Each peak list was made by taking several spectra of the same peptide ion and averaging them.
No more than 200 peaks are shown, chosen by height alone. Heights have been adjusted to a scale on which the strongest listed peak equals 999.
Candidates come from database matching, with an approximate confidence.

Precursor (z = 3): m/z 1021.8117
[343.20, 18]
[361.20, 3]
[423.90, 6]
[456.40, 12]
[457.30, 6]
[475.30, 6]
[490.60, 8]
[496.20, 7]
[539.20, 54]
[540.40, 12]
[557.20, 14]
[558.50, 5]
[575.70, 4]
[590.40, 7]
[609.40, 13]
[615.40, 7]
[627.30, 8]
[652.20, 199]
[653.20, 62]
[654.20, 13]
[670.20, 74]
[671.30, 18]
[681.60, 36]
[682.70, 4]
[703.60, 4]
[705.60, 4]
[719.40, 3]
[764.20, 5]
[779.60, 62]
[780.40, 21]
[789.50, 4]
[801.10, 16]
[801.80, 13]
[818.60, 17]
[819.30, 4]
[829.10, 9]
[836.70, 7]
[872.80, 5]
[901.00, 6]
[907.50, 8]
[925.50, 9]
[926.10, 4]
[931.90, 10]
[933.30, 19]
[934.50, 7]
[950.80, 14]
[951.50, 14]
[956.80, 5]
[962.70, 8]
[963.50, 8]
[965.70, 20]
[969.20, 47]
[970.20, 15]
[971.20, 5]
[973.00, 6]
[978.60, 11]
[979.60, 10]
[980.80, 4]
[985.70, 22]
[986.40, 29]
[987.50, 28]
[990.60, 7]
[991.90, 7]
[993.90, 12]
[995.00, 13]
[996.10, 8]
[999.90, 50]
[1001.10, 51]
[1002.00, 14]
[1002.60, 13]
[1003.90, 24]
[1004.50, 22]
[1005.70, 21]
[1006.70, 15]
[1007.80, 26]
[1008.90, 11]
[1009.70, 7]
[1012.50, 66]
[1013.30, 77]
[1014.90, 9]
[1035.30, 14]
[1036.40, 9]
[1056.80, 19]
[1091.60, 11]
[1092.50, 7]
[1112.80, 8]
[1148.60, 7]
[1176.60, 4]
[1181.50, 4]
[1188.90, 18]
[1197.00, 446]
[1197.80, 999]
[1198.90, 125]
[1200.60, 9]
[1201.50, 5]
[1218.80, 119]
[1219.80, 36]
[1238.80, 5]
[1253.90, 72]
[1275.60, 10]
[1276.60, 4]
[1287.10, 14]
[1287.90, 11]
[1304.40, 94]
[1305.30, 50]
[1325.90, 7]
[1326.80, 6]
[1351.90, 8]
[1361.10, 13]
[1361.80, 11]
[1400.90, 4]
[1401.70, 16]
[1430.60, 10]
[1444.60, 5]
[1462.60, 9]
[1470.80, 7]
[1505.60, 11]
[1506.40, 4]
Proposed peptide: M(ox)EPELVCDSDDLDALM(ox)DADALVITLPAR 90%
Elemental formula: C128H211N31O49S3 | Calculated mass: 3062.4134 Da
Peak labels: 539.20 is y5-18, 652.20 is y6-18, 653.20 is y6-18 13C, 1197.80 is b22^2, 1253.90 is b23^2, 1304.40 is b24^2

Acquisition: Taxon: Escherichia coli. Fragmented by CID. Fragments were measured at unit resolution, so match them within 0.5 m/z.